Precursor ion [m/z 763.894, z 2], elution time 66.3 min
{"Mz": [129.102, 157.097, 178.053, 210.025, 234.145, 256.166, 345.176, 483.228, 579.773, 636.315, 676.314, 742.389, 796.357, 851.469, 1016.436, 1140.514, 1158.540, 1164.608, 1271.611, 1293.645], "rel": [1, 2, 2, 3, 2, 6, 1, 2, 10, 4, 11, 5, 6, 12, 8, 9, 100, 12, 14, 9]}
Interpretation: (carb)-LVIPNRDPTDESK
Assignment confidence: strong, 85%
Calculated monoisotopic mass: 1525.7736 Da; Explained intensity: 85%; From protein: Tensin-1 (TNS1, Q9HBL0); Residues: 1672-1684; Protein's organism: Homo sapiens; Order taken from the database: P4-D7, P8-D10, S12-K13
Ions assigned:
129.102,a(1)
157.097,b(1)
234.145,y(2)
256.166,b(2)
345.176,y(3)-H2O
483.228,int PNRD
579.773,y(10)++
636.315,y(11)++
676.314,y(6)
851.469,b(7)
1158.540,y(10)
1164.608,b(10)
1271.611,y(11)
1293.645,b(11)

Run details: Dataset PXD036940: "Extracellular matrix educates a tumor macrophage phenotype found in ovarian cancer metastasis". This sample is of Homo sapiens origin. Sample details: clinical group: ovarian cancer metastasis; extract: ECM enrichment, urea solubilization, trypsin digest. The protein sample was treated with trypsin for digestion. The data come from Q Exactive.